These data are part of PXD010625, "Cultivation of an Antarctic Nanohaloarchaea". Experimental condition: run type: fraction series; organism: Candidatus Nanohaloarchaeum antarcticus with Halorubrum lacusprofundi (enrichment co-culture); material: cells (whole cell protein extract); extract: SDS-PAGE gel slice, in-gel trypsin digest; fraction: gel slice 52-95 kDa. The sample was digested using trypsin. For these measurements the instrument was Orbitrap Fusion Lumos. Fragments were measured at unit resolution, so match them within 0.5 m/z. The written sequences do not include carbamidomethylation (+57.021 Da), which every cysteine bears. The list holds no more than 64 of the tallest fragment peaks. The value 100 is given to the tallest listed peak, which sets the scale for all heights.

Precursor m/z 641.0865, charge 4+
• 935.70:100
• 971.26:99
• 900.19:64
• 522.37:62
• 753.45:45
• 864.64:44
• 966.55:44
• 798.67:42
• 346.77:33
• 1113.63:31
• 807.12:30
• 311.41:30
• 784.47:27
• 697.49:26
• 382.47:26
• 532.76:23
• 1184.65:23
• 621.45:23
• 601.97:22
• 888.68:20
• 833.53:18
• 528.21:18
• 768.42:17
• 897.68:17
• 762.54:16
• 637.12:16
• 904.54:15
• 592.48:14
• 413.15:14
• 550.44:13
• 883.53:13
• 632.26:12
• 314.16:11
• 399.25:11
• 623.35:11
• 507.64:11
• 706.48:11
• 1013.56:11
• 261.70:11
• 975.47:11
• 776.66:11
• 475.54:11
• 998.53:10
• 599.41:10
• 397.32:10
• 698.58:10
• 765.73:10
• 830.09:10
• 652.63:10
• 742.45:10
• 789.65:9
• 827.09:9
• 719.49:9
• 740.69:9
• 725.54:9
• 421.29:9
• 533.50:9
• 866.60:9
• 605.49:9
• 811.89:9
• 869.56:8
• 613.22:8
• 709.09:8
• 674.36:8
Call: VREHVAAADYLRVDPTAFEVFR
Confidence: high
Modifications: none
Intensity explained: 58%
Bond coverage: 13 of 21
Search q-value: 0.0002
Precursor neutral mass: 2560.317 Da
Stretches of unproven order: V1-H4, L11-D14, V20-R22
Explained peaks: b4++ (261.70) | b5++ (311.41) | b6++ (346.77) | b7++ (382.47) | y3 (421.29) | b9++ (475.54) | b4 (522.37) | y4 (550.44) | b5 (621.45) | y5 (697.49) | y5 isotope (698.58) | y12++ (725.54) | y6 (768.42) | b14-H2O++ (789.65) | b14++ (798.67) | y13++ (807.12) | y14++ (864.64) | y7 (869.56) | b16-H2O++ (888.68) | b16++ (897.68) | y15++ (900.19) | y16++ (935.70) | y8 (966.55) | y17++ (971.26)